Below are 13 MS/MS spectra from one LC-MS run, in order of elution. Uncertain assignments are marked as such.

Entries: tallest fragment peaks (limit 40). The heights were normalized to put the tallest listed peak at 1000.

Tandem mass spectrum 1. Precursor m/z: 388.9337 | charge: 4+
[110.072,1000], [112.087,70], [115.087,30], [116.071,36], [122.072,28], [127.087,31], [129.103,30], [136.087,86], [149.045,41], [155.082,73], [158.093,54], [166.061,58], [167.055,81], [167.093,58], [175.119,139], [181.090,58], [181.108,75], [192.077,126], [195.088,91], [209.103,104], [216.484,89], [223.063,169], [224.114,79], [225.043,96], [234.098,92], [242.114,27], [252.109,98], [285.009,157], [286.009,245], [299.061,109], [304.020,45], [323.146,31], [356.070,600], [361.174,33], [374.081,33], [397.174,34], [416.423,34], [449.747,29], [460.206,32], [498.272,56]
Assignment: AHGGHPGS(ph)PRGSLSR
Probability: 35%
Other possibilities: AHGGHPGSPRGSLS(ph)R - 35%; AHGGHPGSPRGS(ph)LSR - 15%
Taxon: Mus musculus
Assigned peaks for the first candidate: 110.07 imm(H), 112.09 imm(R-NH3), 158.09 y1-NH3, 175.12 y1, 181.11 a2, 209.10 b2, 252.11 internal-HGG, 323.15 b4, 449.75 y9-H3PO4 2+, 460.21 b5, 498.27 y10-H3PO4 2+

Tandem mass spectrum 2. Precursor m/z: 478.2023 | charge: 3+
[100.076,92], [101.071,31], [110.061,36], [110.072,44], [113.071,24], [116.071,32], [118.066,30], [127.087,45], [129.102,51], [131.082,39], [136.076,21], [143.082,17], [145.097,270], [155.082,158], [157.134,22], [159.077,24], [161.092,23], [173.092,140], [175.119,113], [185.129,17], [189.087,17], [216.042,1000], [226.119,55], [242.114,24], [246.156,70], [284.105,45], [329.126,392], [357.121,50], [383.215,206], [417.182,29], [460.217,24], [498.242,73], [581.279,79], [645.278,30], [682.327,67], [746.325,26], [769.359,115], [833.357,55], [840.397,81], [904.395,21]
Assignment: Y(ph)LATASTM(ox)DHAR
Probability: 98%
Chemical formula: C56H90N17O23PS | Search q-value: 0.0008 | Taxon: Mus musculus
Assigned peaks: 110.07 imm(H), 131.08 internal-AS-CO, 136.08 imm(Y), 145.10 internal-AT-CO, 155.08 internal-AT-H2O, 157.13 internal-LA-CO, 159.08 internal-AS, 161.09 internal-ST-CO, 173.09 internal-AT, 175.12 y1, 185.13 internal-LA, 189.09 internal-ST, 216.04 a1, 246.16 y2, 329.13 a2, 357.12 b2, 383.22 y3, 417.18 y7 2+, 498.24 y4, 581.28 y5-CH4SO, 645.28 y5, 682.33 y6-CH4SO, 746.33 y6, 769.36 y7-CH4SO, 833.36 y7, 840.40 y8-CH4SO, 904.40 y8

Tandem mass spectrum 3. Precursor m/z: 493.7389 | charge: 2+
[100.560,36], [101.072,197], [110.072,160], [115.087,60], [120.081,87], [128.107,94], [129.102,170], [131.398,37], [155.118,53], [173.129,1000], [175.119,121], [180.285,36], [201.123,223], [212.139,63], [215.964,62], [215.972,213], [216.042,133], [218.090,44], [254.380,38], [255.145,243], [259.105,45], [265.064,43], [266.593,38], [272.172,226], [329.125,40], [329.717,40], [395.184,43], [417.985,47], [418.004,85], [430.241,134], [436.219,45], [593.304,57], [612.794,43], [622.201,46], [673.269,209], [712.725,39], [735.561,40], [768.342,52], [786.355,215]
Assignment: TVLY(ph)GTPR
Probability: 99%
Chemical formula: C41H68N11O15P | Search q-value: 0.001 | Taxon: Mus musculus
Assigned peaks: 173.13 a2, 175.12 y1, 201.12 b2, 216.04 imm(Y(ph)), 255.15 y2-NH3, 272.17 y2, 430.24 y4, 673.27 y5, 768.34 y6-H2O, 786.36 y6

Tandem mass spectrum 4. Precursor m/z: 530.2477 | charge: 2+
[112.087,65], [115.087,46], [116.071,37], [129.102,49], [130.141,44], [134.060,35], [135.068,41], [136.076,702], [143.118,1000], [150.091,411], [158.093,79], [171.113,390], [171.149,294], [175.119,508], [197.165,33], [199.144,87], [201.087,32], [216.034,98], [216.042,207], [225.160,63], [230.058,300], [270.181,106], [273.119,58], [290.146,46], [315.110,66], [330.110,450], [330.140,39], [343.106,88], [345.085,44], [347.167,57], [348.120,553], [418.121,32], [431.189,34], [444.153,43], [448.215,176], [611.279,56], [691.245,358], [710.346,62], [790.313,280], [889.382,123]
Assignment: GIVVY(ph)TGDR
Probability: 99%
Chemical formula: C43H71N12O17P | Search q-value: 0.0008 | Taxon: Mus musculus
Assigned peaks: 112.09 imm(R-NH3), 136.08 imm(Y), 143.12 a2, 158.09 y1-NH3, 171.11 b2, 171.15 internal-VV-CO, 175.12 y1, 199.14 internal-VV, 216.04 imm(Y(ph)), 270.18 b3, 273.12 y2-NH3, 290.15 y2, 315.11 internal-VY(ph)-CO, 330.14 y3-NH3, 343.11 internal-VY(ph), 345.09 internal-Y(ph)T, 347.17 y3, 431.19 y4-NH3, 444.15 internal-VY(ph)T, 448.22 y4, 691.25 y5, 790.31 y6, 889.38 y7

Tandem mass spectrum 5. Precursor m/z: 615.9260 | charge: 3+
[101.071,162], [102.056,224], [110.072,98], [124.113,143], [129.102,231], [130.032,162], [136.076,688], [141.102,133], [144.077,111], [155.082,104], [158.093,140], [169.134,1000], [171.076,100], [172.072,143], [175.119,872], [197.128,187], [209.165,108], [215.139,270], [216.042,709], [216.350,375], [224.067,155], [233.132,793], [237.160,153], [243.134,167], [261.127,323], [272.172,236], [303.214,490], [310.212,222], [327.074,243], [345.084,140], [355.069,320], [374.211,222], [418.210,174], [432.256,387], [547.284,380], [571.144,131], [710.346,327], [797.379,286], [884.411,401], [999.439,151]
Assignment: M(ox)LLEY(ph)TDSSYDEKR
Probability: 85%
Other possibilities: M(ox)LLEYT(ph)DSSYDEKR - 15%
Chemical formula: C75H117N18O32PS | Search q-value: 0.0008 | Taxon: Mus musculus
Assigned peaks for the first candidate: 102.06 imm(E), 136.08 imm(Y), 158.09 y1-NH3, 175.12 y1, 197.13 b2-CH4SO, 215.14 internal-LE-CO, 216.04 imm(Y(ph)), 233.13 a2, 243.13 internal-LE, 261.13 b2, 303.21 y2, 310.21 b3-CH4SO, 327.07 internal-Y(ph)T-H2O, 345.08 internal-Y(ph)T, 374.21 b3, 432.26 y3, 547.28 y4, 710.35 y5, 797.38 y6, 884.41 y7, 999.44 y8

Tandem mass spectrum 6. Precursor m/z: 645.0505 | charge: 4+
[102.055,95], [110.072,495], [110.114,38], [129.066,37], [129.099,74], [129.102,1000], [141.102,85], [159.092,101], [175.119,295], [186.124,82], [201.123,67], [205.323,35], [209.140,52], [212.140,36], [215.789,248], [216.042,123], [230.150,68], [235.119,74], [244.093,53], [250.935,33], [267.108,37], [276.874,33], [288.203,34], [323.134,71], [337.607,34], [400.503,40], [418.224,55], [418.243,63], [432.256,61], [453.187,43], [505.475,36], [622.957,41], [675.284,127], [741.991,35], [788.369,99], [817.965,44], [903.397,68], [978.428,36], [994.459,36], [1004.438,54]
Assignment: TKENSPHWEHVDLTDIY(ph)KER
Probability: 90%
Chemical formula: C110H166N31O39P | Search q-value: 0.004 | Taxon: Mus musculus
Assigned peaks: 102.06 imm(E), 110.07 imm(H), 159.09 imm(W), 175.12 y1, 212.14 b2-H2O, 216.04 imm(Y(ph)), 230.15 b2, 432.26 y3, 453.19 internal-HWE, 675.28 y4, 788.37 y5, 903.40 y6, 1004.44 y7

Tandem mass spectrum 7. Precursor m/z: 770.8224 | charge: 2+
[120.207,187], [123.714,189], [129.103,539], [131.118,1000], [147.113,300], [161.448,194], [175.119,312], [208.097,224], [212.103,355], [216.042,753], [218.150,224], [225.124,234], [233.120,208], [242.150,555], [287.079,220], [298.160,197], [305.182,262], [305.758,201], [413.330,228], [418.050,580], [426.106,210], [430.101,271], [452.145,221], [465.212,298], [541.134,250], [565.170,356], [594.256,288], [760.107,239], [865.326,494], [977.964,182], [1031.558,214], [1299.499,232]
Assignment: IQAYDY(ph)LEC(cam)SAK
Probability: 50%
Other possibilities: IQAY(ph)DYLEC(cam)SAK - 45%
Taxon: Mus musculus
Assigned peaks for the first candidate: 129.10 y1-H2O, 147.11 y1, 216.04 imm(Y(ph)), 218.15 y2, 225.12 b2-NH3, 242.15 b2, 305.18 y3, 465.21 y4, 594.26 y5, 1299.50 y10

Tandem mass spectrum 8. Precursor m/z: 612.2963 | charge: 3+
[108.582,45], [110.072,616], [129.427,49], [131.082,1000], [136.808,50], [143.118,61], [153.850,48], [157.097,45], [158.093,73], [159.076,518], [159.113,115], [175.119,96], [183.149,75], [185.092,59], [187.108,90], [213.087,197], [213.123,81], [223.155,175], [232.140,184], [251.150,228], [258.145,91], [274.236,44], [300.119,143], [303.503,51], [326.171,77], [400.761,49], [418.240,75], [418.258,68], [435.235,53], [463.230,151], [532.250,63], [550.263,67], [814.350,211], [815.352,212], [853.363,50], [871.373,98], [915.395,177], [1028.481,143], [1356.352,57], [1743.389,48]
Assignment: SAVSPDLHITPIY(ph)EGR
Probability: 90%
Chemical formula: C78H124N21O28P | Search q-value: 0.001 | Taxon: Mus musculus
Assigned peaks: 110.07 imm(H), 131.08 a2, 157.10 internal-SP-CO, 158.09 y1-NH3, 159.08 b2, 159.11 internal-VS-CO, 175.12 y1, 185.09 internal-SP, 187.11 internal-VS, 213.09 internal-PD, 223.16 internal-LH-CO, 232.14 y2, 251.15 internal-LH, 258.15 b3, 300.12 internal-SPD, 326.17 internal-PDL, 463.23 internal-PDLH, 814.35 y6, 815.35 y6 13C, 915.40 y7, 1028.48 y8

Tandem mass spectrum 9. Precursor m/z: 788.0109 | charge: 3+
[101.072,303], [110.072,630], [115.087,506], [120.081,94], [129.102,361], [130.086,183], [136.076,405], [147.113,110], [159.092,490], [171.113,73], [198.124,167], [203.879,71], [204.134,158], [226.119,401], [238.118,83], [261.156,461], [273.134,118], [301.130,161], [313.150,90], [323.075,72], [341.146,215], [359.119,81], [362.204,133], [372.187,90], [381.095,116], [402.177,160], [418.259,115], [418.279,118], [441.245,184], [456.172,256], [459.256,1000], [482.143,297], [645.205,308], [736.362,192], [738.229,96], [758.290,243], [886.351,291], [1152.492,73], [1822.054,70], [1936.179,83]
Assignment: TYHY(ph)LQVPQDDWGGYPTGGK
Probability: 50%
Other possibilities: TY(ph)HYLQVPQDDWGGYPTGGK - 45%
Taxon: Mus musculus
Assigned peaks for the first candidate: 101.07 imm(Q), 110.07 imm(H), 129.10 y1-H2O, 130.09 y1-NH3, 136.08 imm(Y), 147.11 y1, 159.09 imm(W), 198.12 internal-PQ-CO, 204.13 y2, 226.12 internal-PQ, 261.16 y3, 273.13 internal-YH-CO, 301.13 internal-YH, 313.15 internal-PTGG, 341.15 internal-PQD, 359.12 internal-QDD, 362.20 y4, 381.10 internal-HY(ph), 402.18 b3, 441.25 y5-H2O, 456.17 internal-PQDD, 459.26 y5, 645.21 b4, 736.36 y8, 758.29 b5, 886.35 b6, 1152.49 y11

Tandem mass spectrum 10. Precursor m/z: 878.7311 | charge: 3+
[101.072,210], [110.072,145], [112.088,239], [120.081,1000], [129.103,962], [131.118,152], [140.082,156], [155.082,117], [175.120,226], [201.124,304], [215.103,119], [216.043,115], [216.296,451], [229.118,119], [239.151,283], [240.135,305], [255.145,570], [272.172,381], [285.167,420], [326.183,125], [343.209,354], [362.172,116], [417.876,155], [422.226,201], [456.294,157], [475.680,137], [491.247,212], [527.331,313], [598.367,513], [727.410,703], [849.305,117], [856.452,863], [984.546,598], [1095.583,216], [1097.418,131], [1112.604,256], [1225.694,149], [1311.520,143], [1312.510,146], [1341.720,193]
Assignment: RQHS(ph)Y(ph)DTFVDLQKEEAALAPR
Probability: 75%
Other possibilities: RQHSY(ph)DT(ph)FVDLQKEEAALAPR - 15%; RQHS(ph)YDT(ph)FVDLQKEEAALAPR - 10%
Taxon: Mus musculus
Assigned peaks for the first candidate: 101.07 imm(Q), 110.07 imm(H), 112.09 imm(R-NH3), 120.08 imm(F), 175.12 y1, 201.12 internal-DL-CO, 215.10 internal-VD, 216.04 imm(Y(ph)), 229.12 internal-DL, 255.15 y2-NH3, 272.17 y2, 285.17 b2, 326.18 y3-NH3, 343.21 y3, 362.17 internal-FVD, 422.23 b3, 456.29 y4, 475.68 b7-H3PO4 2+, 491.25 b4-H3PO4, 527.33 y5, 598.37 y6, 727.41 y7, 849.31 b6-H3PO4, 856.45 y8, 984.55 y9, 1095.58 y10-NH3, 1097.42 b8-H3PO4, 1112.60 y10, 1225.69 y11, 1311.52 b10-H3PO4

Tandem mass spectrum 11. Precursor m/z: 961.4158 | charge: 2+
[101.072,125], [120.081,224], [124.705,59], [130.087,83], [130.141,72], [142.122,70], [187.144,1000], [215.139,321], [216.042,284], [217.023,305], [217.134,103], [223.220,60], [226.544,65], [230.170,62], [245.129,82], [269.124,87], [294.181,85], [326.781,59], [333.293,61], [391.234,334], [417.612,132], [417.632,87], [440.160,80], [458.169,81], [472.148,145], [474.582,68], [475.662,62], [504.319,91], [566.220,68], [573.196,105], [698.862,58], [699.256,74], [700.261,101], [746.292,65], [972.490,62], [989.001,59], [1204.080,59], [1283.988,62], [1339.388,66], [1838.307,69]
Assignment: TLY(ph)DFPGNDAEDLPFK
Probability: 90%
Chemical formula: C85H121N18O31P | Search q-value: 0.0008 | Taxon: Mus musculus
Assigned peaks: 120.08 imm(F), 130.09 y1-NH3, 187.14 a2, 215.14 b2, 216.04 imm(Y(ph)), 217.13 internal-FP-CO, 245.13 internal-FP, 269.12 internal-PGN, 294.18 y2, 391.23 y3, 440.16 b3-H2O, 458.17 b3, 472.15 internal-LY(ph)D, 504.32 y4, 573.20 b4

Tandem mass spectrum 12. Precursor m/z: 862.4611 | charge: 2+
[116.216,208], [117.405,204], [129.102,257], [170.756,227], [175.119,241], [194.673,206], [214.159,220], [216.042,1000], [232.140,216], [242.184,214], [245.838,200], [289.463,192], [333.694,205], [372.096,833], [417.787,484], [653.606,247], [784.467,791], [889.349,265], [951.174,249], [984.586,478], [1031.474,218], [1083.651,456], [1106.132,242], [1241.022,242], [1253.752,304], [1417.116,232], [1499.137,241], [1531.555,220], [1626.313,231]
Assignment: AGY(ph)VGLVTVPVATLAGR
Probability: 90%
Chemical formula: C75H127N20O24P | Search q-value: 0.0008 | Taxon: Mus musculus
Assigned peaks: 175.12 y1, 216.04 imm(Y(ph)), 232.14 y2, 372.10 b3, 784.47 y8, 984.59 y10, 1083.65 y11, 1253.75 y13

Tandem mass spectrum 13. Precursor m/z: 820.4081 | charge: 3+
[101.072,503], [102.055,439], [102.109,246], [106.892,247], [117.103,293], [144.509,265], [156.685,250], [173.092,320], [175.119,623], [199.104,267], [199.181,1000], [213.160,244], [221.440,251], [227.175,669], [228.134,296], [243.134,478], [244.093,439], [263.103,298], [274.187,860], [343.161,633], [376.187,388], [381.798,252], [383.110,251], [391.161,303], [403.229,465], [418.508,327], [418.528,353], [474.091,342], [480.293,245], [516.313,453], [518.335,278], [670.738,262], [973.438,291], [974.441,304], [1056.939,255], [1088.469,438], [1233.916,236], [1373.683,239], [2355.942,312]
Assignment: LIVQDFILEATQDDY(ph)VLEVR
Probability: 90%
Chemical formula: C108H172N25O38P | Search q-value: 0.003
Assigned peaks: 101.07 imm(Q), 102.06 imm(E), 175.12 y1, 199.18 a2, 227.18 b2, 274.19 y2, 343.16 internal-VQD, 376.19 internal-DFI, 391.16 internal-QDF, 403.23 y3, 474.09 internal-DDY(ph), 516.31 y4, 973.44 y7, 974.44 y7 13C, 1088.47 y8

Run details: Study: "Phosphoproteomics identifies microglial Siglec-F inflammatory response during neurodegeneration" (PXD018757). In terms of species, the sample is from Mus musculus. Urea lysis, trypsin digestion, TMT 6/10-plex labelling, pTyr IP plus IMAC, pSer/pThr motif IP, high-pH fractionation, Fe-NTA; nanoLC-MS/MS on Q Exactive Plus/HF-X Orbitrap, HCD. Proteolysis was carried out with trypsin. Ions fragmented via HCD.